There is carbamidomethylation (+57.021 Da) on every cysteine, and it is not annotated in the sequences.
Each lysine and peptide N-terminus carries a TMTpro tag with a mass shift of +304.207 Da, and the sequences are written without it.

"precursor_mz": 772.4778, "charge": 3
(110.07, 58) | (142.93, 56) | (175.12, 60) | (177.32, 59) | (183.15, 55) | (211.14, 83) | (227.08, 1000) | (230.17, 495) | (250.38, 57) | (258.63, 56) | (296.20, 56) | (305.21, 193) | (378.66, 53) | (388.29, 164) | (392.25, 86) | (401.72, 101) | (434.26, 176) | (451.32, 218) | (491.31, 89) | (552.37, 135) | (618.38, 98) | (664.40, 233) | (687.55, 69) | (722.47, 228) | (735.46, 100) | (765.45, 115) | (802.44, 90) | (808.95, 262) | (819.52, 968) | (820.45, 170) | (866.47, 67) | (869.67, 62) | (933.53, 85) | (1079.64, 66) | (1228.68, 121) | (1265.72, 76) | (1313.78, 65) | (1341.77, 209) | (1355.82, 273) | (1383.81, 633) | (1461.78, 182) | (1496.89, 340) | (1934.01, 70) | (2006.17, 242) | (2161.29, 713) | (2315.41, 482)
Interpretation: EIAFKGEIPGLTK - confident
Modified residues: only the fixed ones | Molecular formula: C89[13C]21H182N18[15N]6O28 | Calculated mass: 2314.4082 Da | Precursor mass error: +1.5 ppm | Explained intensity: 42% | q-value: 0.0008 | Order taken from the database: I2-A3, K5-E7, G10-L11
Annotated peaks: 451.32 [y1] | 552.37 [y2] | 722.47 [y4] | 819.52 [y5] | 434.26 [b1] | 618.38 [b3] | 765.45 [b4] | 1383.81 [b7] | 1496.89 [b8] | 1355.82 [a7] | 2315.41 [precursor] | 305.21 [cleaved tag]

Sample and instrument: Digestion of the proteins employed trypsin. Mass spectrometer used: Orbitrap Exploris 480. Multiply charged fragments may be listed at their singly charged m/z, since the data were charge-deconvoluted.